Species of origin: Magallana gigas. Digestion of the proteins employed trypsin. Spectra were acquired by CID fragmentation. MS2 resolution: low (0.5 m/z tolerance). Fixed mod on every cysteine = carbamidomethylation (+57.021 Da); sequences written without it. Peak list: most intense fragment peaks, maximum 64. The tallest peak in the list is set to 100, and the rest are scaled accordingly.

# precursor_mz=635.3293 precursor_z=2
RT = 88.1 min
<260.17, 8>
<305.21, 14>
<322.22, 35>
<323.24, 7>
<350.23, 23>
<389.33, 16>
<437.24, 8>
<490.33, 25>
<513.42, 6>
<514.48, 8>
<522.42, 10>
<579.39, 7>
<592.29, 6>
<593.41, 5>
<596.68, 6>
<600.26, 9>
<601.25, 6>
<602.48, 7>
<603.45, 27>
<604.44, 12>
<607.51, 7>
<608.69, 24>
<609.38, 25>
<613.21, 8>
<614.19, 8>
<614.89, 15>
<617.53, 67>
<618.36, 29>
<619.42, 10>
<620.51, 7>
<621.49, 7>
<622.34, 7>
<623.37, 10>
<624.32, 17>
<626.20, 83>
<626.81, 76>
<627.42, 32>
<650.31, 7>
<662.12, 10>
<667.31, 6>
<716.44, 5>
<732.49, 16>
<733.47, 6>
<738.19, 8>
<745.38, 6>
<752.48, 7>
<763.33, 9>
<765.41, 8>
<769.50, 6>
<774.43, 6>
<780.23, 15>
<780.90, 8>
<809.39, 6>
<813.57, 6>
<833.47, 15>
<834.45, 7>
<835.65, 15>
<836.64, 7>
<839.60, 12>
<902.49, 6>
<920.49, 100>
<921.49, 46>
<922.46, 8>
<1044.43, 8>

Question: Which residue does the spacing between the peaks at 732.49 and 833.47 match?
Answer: Measured gap 100.98 versus residue mass 101.05: a match to threonine (T).

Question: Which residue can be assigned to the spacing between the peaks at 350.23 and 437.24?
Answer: Observed difference: 87.01. Matching residue: serine (S). Residue mass: 87.03.

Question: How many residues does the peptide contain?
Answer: 10 residues long.

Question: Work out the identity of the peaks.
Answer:
| m/z | ion |
|---|---|
| 389.33 | y3 |
| 490.33 | y4 |
| 603.45 | y5 |
| 732.49 | y6 |
| 833.47 | y7 |
| 920.49 | y8 |
| 350.23 | b2 |
| 437.24 | b3 |
| 667.31 | b5 |
| 902.49 | y8-H2O |
| 322.22 | a2 |
| 752.48 | a6 |
| 626.20 | precursor-H2O(2+) |
| 604.44 | y5 M+1 |
| 733.47 | y6 M+1 |
| 834.45 | y7 M+1 |
| 921.49 | y8 M+1 |

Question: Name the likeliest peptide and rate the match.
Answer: WYSTELTTLR (very high, 99%)

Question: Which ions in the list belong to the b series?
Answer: b2, b3 and b5.

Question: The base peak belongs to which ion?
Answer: The peak at m/z 920.49 comes from y8, that is, the last 8 residues (STELTTLR), charge 1+.